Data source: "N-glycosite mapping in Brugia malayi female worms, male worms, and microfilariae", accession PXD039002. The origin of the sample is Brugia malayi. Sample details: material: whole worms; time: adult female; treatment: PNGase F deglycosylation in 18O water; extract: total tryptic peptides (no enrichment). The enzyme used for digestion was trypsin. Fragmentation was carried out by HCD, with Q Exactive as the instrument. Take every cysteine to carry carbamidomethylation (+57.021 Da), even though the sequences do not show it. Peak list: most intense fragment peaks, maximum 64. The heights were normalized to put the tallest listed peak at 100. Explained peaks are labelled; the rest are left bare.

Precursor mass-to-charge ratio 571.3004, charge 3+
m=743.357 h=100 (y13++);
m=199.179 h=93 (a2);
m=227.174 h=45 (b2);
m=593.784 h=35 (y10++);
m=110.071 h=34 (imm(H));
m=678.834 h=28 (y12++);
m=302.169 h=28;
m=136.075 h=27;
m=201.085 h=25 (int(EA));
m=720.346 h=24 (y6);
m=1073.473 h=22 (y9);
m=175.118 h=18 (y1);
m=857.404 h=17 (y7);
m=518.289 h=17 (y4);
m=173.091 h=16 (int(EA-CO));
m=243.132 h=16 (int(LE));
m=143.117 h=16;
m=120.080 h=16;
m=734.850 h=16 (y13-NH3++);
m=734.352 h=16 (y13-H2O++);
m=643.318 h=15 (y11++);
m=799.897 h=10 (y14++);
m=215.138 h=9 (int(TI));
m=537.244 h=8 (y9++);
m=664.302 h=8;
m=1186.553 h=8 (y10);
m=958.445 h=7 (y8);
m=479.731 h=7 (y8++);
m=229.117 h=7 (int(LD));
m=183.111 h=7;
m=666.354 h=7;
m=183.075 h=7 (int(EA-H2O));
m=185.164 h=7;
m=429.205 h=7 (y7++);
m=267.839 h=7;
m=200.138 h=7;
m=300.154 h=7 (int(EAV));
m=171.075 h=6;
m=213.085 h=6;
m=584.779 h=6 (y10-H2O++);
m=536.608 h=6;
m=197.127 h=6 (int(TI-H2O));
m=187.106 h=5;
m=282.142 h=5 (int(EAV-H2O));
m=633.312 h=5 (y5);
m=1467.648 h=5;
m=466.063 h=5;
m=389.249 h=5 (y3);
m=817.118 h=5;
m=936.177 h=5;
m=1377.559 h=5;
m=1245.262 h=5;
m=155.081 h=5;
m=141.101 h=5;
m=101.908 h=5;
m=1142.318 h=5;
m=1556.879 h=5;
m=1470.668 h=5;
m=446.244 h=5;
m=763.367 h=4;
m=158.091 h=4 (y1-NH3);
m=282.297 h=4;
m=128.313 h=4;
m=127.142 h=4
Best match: LLEAVLDTHSDETIR 0.99
PTMs: none
Chemical formula: C73H122N20O27
Error: +0.3 ppm
Bond coverage: 13 of 14
Protein: Fatty acid synthase (Bm2014, A0A4E9F532)
Specificity: one end was not made by the enzyme